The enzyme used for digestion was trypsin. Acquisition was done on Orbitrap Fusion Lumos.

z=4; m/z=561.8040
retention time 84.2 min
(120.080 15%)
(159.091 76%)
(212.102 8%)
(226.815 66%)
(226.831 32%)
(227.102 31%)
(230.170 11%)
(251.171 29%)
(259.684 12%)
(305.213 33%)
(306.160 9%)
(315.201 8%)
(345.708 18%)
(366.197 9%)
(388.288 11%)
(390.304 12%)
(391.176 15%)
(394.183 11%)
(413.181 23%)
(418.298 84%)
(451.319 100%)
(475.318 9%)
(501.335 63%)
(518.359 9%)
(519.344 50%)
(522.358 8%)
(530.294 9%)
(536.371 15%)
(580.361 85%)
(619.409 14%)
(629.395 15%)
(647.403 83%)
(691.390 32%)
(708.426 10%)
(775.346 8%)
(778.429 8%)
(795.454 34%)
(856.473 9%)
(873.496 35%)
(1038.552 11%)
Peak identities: 120.080: immonium F; 159.091: immonium W; 227.102: internal-PE; 305.213: whole tag; 345.708: y(3)-H2O^2; 390.304: a(1); 391.176: internal-WFG; 413.181: internal-PEW; 418.298: b(1); 451.319: y(1); 501.335: b(2)-H2O; 519.344: b(2); 580.361: y(2); 619.409: a(3); 629.395: b(3)-H2O; 647.403: b(3); 691.390: y(3)-NH3; 708.426: y(3); 778.429: y(4)-NH3; 795.454: y(4); 856.473: b(5)-NH3; 873.496: b(5); 1038.552: y(6)
Match: [TMTpro]-LTQPEWFGWSQEK[TMTpro]
Confidence: very high
Mods: a TMTpro tag on the N-terminus and a TMTpro tag on K13
Chemical formula: C93[13C]14H156N20[15N]4O28
Theoretical neutral mass: 2243.1872 Da
Precursor mass error: -0.1 ppm
Bonds covered: 9 of 12
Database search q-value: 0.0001
Observed mass: 2243.187 Da
Order not fixed by the main ion series: P4-E5, W6-F7, G8-W9